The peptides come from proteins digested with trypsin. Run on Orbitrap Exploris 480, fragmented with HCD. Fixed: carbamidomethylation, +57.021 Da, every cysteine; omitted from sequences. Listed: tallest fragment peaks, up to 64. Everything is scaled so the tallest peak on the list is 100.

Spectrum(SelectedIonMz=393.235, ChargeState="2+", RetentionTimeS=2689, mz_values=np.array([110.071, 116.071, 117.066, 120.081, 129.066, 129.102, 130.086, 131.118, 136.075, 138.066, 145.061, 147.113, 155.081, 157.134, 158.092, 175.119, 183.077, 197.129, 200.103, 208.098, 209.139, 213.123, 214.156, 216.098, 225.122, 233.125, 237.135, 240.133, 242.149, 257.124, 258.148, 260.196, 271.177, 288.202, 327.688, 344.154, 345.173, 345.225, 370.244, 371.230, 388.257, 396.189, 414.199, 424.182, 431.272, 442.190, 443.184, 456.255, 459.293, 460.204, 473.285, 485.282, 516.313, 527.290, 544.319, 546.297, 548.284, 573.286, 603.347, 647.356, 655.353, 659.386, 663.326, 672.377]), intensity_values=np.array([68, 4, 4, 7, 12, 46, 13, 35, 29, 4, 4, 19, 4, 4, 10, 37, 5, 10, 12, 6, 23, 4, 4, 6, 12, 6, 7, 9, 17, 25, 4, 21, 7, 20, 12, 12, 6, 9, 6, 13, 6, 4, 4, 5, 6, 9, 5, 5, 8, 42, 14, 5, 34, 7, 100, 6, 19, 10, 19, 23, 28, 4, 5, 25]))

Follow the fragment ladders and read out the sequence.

The precursor appears at m/z 393.235 with charge 2+; its neutral mass is 784.455 Da.

With water plus a proton (19.018) as the starting point, the y ladder from the C-terminus reads:
y1 175.119: +156.101 = R
y2 288.202: +113.083 = L/I
y3 345.225: +57.023 = G
y4 473.285: +128.060 = Q
y5 544.319: +71.034 = A
y6 672.377: +128.058 = Q
Whole peptide (MH+) minus the last y ion: 113.09 = L/I

It matches LQAQGIR, which is 784.456 Da by calculation. The ladders do not distinguish L from I.

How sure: confident
Peak assignments:
y1-NH3	158.092
y1	175.119
a2	214.156
b2-NH3	225.122
b2	242.149
internal AQG	257.124
y2-NH3	271.177
y2	288.202
y3	345.225
y4-NH3	456.255
y4	473.285
y5-NH3	527.290
y5	544.319
y6-NH3	655.353
y6	672.377